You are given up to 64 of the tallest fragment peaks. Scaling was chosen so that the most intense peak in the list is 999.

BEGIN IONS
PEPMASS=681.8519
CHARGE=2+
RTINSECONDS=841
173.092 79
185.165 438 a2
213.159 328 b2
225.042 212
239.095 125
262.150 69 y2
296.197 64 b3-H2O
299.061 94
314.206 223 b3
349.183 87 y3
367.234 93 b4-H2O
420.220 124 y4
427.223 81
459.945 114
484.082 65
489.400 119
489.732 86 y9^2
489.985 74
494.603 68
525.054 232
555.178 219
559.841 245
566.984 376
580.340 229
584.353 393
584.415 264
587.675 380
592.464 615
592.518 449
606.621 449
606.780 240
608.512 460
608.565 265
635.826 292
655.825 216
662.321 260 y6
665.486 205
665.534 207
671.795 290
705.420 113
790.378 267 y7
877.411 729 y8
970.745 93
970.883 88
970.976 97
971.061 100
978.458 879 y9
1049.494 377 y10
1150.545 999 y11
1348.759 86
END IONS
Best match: IVTATSQNQASSR
How sure: 0.99
PTMs: none; Molecular formula: C54H95N19O22; Monoisotopic mass: 1361.6899 Da; Share of listed intensity explained: 40%; Source protein: Kinesin-like protein (SS50377_10607, V6LZE4); Protein's organism: Spironucleus salmonicida; Precursor neutral mass: 1361.689 Da; Stretches of unproven order: I1-V2, N8-Q9, S12-R13

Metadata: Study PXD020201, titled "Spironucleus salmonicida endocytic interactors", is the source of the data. organism=Spironucleus salmonicida. Sample conditions: extract: native anti-HA co-immunoprecipitation eluate. Peptides were generated by digestion with trypsin. Analysis was carried out on Orbitrap Fusion Lumos.